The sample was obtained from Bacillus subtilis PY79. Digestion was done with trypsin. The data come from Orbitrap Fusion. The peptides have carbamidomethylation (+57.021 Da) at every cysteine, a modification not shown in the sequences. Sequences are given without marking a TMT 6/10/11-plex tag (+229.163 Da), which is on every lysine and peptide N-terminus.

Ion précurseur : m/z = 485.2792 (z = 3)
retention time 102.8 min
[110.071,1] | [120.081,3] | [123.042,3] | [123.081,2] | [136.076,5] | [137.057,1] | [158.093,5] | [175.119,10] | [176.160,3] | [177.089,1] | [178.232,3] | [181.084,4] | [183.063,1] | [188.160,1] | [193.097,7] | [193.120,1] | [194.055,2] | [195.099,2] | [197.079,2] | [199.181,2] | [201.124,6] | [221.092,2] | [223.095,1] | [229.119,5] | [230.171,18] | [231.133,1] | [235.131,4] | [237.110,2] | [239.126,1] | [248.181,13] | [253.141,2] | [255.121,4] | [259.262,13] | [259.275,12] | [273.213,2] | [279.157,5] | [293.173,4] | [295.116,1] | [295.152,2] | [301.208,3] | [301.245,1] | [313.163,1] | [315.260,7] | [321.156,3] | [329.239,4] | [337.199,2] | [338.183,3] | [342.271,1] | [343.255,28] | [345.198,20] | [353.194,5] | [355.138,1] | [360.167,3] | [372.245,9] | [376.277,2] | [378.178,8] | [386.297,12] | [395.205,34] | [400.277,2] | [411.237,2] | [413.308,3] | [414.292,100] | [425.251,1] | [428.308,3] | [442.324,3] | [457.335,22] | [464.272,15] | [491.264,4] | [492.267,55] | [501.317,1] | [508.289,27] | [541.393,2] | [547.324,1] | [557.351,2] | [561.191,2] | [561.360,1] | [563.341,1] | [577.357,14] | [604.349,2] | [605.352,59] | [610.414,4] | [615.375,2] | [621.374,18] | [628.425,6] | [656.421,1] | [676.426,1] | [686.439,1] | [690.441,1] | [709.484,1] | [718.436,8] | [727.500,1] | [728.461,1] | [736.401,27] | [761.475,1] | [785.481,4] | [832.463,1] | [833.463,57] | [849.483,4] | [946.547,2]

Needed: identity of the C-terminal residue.
Arginine (R).

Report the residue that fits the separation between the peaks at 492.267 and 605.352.
The two peaks differ by 113.085; this matches leucine or isoleucine (L/I), residue mass 113.084.

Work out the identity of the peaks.
- 175.119: y1+ +R
- 338.183: y2+ +Y
- 395.205: y3+ +G
- 508.289: y4+ +I
- 621.374: y5+ +L
- 736.401: y6+ +D
- 849.483: y7+ +I
- 345.198: b1+ +D
- 492.267: b2+ +F
- 605.352: b3+ +L
- 718.436: b4+ +I
- 833.463: b5+ +D
- 946.547: b6+ +L
- 158.093: y1-NH3+
- 321.156: y2-NH3+
- 378.178: y3-NH3+
- 491.264: y4-NH3+
- 604.349: y5-NH3+
- 832.463: y7-NH3+
- 464.272: a2+
- 577.357: a3+
- 690.441: a4+
- 193.097: internal-GY-CO
- 201.124: internal-ID-CO
- 221.092: internal-GY
- 229.119: internal-ID
- 120.081: imm. F
- 136.076: imm. Y
- 230.171: tag ion

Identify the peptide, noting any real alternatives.
DFLIDLIGYR
Posterior probability: 99%
Runners-up: nothing close

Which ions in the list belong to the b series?
b1, b2, b3, b4, b5 and b6.

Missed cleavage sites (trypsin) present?
No missed cleavages.

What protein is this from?
2-oxoglutarate dehydrogenase E1 component (odhA, P23129), residues 452 to 461.